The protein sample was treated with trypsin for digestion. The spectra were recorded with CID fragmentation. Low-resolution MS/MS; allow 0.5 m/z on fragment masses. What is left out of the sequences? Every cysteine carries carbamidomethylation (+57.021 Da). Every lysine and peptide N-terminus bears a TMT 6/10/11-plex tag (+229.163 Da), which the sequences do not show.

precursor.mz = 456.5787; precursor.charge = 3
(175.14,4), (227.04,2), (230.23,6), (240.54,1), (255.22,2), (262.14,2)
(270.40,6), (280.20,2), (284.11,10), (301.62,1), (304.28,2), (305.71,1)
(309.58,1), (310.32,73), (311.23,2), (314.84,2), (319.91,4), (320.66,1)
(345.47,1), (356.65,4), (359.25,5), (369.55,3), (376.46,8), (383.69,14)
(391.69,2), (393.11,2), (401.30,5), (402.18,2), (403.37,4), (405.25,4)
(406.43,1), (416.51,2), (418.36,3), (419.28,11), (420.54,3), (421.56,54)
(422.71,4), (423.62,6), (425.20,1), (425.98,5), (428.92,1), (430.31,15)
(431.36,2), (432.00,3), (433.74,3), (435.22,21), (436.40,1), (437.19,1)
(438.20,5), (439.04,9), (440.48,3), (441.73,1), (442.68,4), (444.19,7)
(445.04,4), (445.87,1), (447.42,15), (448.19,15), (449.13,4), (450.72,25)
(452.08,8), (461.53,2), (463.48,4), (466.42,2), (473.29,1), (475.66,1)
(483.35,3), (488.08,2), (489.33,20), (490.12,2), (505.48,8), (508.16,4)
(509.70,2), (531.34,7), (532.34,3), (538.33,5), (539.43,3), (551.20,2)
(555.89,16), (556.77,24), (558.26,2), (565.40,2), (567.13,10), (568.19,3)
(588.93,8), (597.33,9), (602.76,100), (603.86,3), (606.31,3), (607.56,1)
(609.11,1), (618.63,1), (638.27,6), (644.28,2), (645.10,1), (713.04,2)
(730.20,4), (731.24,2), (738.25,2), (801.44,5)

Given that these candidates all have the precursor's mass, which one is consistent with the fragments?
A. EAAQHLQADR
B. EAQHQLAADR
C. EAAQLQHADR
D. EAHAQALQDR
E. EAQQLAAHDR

Answer: D

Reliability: 99%
Fragment annotation: y1 = 175.14; b3(2+) = 284.11; b1 = 359.25; b5(2+) = 383.69; y3 = 418.36; b6(2+) = 419.28; b2 = 430.31; b2 M+1 = 431.36; p-H2O(3+) = 450.72; y9(2+) = 505.48; y4 = 531.34; y4 M+1 = 532.34; b3 = 567.13; b3 M+1 = 568.19; b9(2+) = 597.33; b4 = 638.27; y7 = 801.44